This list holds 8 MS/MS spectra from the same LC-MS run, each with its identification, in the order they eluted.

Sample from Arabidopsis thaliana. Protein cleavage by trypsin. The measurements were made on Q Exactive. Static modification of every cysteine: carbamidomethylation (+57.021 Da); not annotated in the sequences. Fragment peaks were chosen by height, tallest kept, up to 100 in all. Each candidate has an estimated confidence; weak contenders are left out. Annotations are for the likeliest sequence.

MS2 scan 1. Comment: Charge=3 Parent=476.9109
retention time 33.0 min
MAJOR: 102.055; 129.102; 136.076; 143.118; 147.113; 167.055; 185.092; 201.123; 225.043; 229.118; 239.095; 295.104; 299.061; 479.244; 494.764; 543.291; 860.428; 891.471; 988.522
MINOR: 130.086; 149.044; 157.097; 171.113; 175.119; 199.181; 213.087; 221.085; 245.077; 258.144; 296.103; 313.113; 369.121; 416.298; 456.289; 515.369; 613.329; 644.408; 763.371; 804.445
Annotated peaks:
y9^2+: 543.291
y8: 988.522
a2: 201.123
internal-PS: 185.092
y8^2+: 494.764
y7: 891.471
y1-H2O: 129.102
imm. E: 102.055
b2: 229.118
y1: 147.113
y1-NH3: 130.086
y6: 804.445
y5: 644.408
internal-DP: 213.087
y4: 515.369
y3: 416.298
internal-ED: 245.077
internal-PS-CO: 157.097
Likeliest peptide: VEDPPSCEVIRK
Match confidence: confident
PTMs: only the fixed ones | Precursor mass error: +2.1 ppm | Residues whose order the peaks leave open: V1-E2, I10-R11

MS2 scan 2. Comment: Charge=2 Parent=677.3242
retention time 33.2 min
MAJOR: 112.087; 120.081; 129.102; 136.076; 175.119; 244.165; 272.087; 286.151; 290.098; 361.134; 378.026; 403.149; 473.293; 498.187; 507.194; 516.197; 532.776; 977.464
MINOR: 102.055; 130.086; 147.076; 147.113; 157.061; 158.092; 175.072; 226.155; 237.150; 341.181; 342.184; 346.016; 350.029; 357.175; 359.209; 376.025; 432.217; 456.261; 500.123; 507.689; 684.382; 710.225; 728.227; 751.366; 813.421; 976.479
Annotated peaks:
y1: 175.119
b3: 290.098
y9^2+: 532.776
imm. Y: 136.076
b3-H2O: 272.087
y4: 473.293
b4: 361.134
imm. R-NH3: 112.087
y7-NH3: 813.421
b2: 175.072
y1-NH3: 158.092
a2: 147.076
b2-H2O: 157.061
y6-NH3: 684.382
y8-NH3: 976.479
imm. E: 102.055
Likeliest peptide: SSDAYELDAARR
Match confidence: probable
PTMs: none | Precursor mass error: +1.3 ppm | Residues whose order the peaks leave open: Y5-D8, A9-R11

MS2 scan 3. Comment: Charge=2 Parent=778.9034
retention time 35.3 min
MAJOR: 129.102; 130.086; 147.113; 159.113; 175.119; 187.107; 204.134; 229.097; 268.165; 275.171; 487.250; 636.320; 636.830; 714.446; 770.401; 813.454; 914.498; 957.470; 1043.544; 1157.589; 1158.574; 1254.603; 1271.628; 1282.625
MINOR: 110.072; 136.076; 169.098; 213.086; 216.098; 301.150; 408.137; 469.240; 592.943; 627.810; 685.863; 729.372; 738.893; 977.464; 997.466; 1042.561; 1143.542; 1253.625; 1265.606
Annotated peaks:
y1-H2O: 129.102
y9: 914.498
y12: 1271.628
y3: 275.171
b12: 1282.625
b2: 187.107
y2: 204.134
y5: 487.250
y11: 1157.589
y1: 147.113
y10: 1043.544
a2: 159.113
y8: 813.454
y1-NH3: 130.086
b3-H2O: 268.165
b9: 957.470
y12-NH3: 1254.603
y12^2+: 636.320
prec-NH3^2+: 770.401
b2-H2O: 169.098
y5-H2O: 469.240
y14^2+: 729.372
y12-NH3^2+: 627.810
y12-H2O: 1253.625
internal-PD: 213.086
internal-SVN: 301.150
b12-NH3: 1265.606
y13^2+: 685.863
Likeliest peptide: VSVNNETGRLPDAGK
Match confidence: confident
PTMs: none | Precursor mass error: -2.0 ppm | Residues whose order the peaks leave open: G8-R9, P11-D12

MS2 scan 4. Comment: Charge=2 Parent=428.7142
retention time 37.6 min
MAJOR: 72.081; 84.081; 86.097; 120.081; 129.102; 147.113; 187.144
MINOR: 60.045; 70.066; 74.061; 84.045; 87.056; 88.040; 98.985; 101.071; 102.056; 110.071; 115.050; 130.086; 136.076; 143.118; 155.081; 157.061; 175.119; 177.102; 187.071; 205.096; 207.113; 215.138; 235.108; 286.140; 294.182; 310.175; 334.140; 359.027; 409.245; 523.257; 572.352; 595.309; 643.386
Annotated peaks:
imm. F: 120.081
y1: 147.113
imm. K-NH3: 84.081
y1-H2O: 129.102
imm. V: 72.081
y1-NH3: 130.086
y5: 595.309
imm. Y: 136.076
imm. E-H2O: 84.045
y2: 310.175
a2: 87.056
internal-GF-CO: 177.102
internal-GEV: 286.140
b2: 115.050
internal-GE: 187.071
imm. E: 102.056
internal-FGE: 334.140
y3: 409.245
internal-GF: 205.096
Likeliest peptide: GGFGEVYK
Match confidence: confident
PTMs: none | Precursor mass error: +1.4 ppm | Residues whose order the peaks leave open: G4-E5

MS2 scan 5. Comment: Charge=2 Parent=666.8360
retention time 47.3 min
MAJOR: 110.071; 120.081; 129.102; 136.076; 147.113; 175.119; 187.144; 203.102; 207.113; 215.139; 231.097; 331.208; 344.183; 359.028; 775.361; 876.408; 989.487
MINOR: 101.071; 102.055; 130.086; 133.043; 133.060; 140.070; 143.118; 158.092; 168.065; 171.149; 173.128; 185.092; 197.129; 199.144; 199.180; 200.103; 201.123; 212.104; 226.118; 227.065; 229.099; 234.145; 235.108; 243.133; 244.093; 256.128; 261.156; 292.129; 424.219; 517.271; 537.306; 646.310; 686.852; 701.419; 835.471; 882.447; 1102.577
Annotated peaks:
b2: 231.097
a2: 203.102
y8: 876.408
y3: 331.208
y1: 175.119
y9: 989.487
y7: 775.361
b3: 344.183
imm. E: 102.055
y6: 646.310
y10: 1102.577
internal-ADG: 244.093
y5: 517.271
y1-NH3: 158.092
Likeliest peptide: TELLTEEADGVR
Match confidence: confident
PTMs: none | Precursor mass error: +0.4 ppm | Residues whose order the peaks leave open: T1-E2, A8-D9, G10-V11

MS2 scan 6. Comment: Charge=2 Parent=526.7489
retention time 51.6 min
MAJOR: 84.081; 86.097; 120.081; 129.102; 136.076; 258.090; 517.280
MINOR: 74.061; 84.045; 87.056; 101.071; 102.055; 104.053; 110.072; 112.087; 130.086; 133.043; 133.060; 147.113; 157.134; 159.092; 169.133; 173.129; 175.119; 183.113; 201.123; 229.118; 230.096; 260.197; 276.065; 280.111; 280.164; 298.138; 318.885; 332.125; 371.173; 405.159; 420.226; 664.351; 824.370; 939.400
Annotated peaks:
imm. L/I: 86.097
y4: 517.280
imm. F: 120.081
y1-H2O: 129.102
internal-PC: 258.090
imm. K-NH3: 84.081
imm. C(cam): 133.043
a2: 201.123
y1: 147.113
internal-PCI: 371.173
y1-NH3: 130.086
internal-PC-CO: 230.096
internal-DC: 276.065
b2: 229.118
y3: 420.226
y5: 664.351
y7: 939.400
y6: 824.370
y2: 260.197
internal-CFP: 405.159
Likeliest peptide: IDCFPCIK
Match confidence: confident
PTMs: only the fixed ones | Precursor mass error: +0.2 ppm | Residues whose order the peaks leave open: none

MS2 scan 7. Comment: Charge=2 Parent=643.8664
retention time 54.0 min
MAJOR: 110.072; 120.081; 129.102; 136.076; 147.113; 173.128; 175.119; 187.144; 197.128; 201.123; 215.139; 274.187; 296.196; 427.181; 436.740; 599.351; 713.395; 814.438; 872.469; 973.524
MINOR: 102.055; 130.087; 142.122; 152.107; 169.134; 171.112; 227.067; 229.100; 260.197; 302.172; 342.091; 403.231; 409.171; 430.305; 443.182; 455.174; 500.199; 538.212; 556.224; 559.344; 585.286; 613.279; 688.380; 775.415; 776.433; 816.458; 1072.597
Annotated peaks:
b6: 599.351
y8: 872.469
b2-H2O: 197.128
internal-TV: 201.123
a2: 187.144
b2: 215.139
y1-H2O: 129.102
b3-H2O: 296.196
internal-TV-CO: 173.128
y1: 147.113
y8^2+: 436.740
y9: 973.524
internal-PSEEGI: 613.279
y4: 430.305
y7: 775.415
internal-PSEEG: 500.199
y1-NH3: 130.087
y2: 260.197
internal-TVT: 302.172
y5: 559.344
y10: 1072.597
internal-GI: 171.112
imm. E: 102.055
y6: 688.380
Likeliest peptide: LTVTPSEEGILK
Match confidence: confident
PTMs: none | Precursor mass error: +4.1 ppm | Residues whose order the peaks leave open: L1-T2, G9-I10

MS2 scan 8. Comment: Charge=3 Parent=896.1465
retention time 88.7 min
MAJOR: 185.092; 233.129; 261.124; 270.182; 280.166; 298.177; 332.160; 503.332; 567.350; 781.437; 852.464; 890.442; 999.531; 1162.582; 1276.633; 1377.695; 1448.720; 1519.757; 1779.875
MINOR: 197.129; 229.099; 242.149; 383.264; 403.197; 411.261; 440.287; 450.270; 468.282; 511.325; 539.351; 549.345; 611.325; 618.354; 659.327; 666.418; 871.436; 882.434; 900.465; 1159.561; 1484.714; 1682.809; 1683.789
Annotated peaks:
y15: 1779.875
y15^2+: 890.442
y7: 852.464
internal-PSL-H2O: 280.166
y4: 503.332
y12: 1448.720
y8: 999.531
internal-PSL: 298.177
internal-PY-CO: 233.129
internal-PYA: 332.160
y9: 1162.582
internal-PY: 261.124
y11: 1377.695
internal-IGV: 270.182
y13: 1519.757
internal-PS: 185.092
y10: 1276.633
internal-PSLIGV: 567.350
y14: 1682.809
internal-PSLI: 411.261
internal-LIGV: 383.264
internal-VP: 197.129
y5: 618.354
internal-PYAA: 403.197
internal-PSLIG: 468.282
b3: 242.149
Likeliest peptide: GLAPSLIGVVPYAATNYFAYDSLRK
Match confidence: confident
PTMs: none | Precursor mass error: +0.4 ppm | Source protein: Adenine nucleotide transporter BT1, chloroplastic/mitochondrial (BT1, Q9SUV1) | Species: Arabidopsis thaliana | Residues whose order the peaks leave open: G1-A3, P4-V10, A19-Y20, S22-K25